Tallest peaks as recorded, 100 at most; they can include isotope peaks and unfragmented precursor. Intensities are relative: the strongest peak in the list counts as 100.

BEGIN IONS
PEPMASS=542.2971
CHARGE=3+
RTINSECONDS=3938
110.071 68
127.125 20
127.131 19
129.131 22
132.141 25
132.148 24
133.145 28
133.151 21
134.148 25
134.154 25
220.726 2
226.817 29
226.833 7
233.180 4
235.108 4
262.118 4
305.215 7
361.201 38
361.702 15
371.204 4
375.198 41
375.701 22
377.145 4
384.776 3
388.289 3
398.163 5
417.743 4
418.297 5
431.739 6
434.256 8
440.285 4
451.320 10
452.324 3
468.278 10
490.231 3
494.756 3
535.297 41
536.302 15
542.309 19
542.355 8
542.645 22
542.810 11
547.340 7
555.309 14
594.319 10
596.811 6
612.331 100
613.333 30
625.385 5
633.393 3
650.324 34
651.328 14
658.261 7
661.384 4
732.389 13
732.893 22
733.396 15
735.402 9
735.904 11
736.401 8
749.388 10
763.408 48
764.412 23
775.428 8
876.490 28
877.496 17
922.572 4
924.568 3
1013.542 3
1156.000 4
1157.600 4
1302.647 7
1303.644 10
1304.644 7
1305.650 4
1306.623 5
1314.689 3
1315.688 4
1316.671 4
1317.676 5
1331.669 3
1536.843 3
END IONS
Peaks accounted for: 535.297 y4+, 650.324 y5+, 763.408 y6+, 876.490 y7+, 1013.542 y8+, 1157.600 y10+, 468.278 b1+, 555.309 b2+, 612.331 b3+, 749.388 b4+, 375.198 b4++, 431.739 b5++, 371.204 y3-NH3+, 594.319 b3-H2O+, 440.285 a1+, 262.118 int(FN), 377.145 int(DFN), 490.231 int(IDFN), 110.071 Imm-H, 305.215 tag ion, 127.125 reporter ion, 127.131 reporter ion, 129.131 reporter ion, 132.141 reporter ion, 132.148 reporter ion, 133.145 reporter ion, 133.151 reporter ion, 134.148 reporter ion, 134.154 reporter ion, 375.701 b4++ isotope, 536.302 y4+ isotope, 613.333 b3+ isotope, 651.328 y5+ isotope, 764.412 y6+ isotope, 877.496 y7+ isotope
Assignment: [TMTpro]-YSGHLIDFNVR (prob. 99%)
PTMs: a TMTpro tag on the N-terminus
Chemical formula: C68[13C]7H114N18[15N]2O20
Theoretical neutral mass: 1623.8694 Da
Error: +0.1 ppm
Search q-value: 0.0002
Residues the ladder does not order: F8-R11

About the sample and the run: The digestion used trypsin. Tandem mass spectra were obtained on Orbitrap Fusion Lumos.